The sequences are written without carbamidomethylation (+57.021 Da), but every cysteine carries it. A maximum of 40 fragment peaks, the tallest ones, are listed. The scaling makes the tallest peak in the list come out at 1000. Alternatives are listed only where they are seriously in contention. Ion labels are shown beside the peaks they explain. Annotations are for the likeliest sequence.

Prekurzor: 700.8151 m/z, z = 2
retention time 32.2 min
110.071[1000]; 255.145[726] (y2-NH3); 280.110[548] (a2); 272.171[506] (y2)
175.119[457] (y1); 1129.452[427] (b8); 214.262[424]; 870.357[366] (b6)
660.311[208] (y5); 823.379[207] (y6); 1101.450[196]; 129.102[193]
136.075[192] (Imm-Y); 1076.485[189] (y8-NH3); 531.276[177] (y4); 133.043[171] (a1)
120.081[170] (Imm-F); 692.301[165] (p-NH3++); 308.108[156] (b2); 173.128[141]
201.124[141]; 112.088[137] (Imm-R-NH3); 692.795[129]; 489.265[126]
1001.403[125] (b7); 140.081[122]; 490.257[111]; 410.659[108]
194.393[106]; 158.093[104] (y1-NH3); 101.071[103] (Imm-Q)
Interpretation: CFNRYEMQPR (99%)
Monoisotopic mass: 1399.6125 Da; Intensity explained: 65%; Bond coverage: 7 of 9; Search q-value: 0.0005; Protein match: Metalloendopeptidase (DPMN_150151, A0A9D4J612); Residues: 640-649; Taxon: Dreissena polymorpha; Order taken from the database: C1-F2, N3-R4

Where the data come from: Sample source (organism): Dreissena polymorpha. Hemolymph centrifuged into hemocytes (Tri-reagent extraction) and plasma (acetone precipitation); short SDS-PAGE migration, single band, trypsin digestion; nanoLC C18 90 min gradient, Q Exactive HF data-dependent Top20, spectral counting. Proteins were proteolysed with trypsin. The mass spectrometer used for acquisition was Q Exactive HF.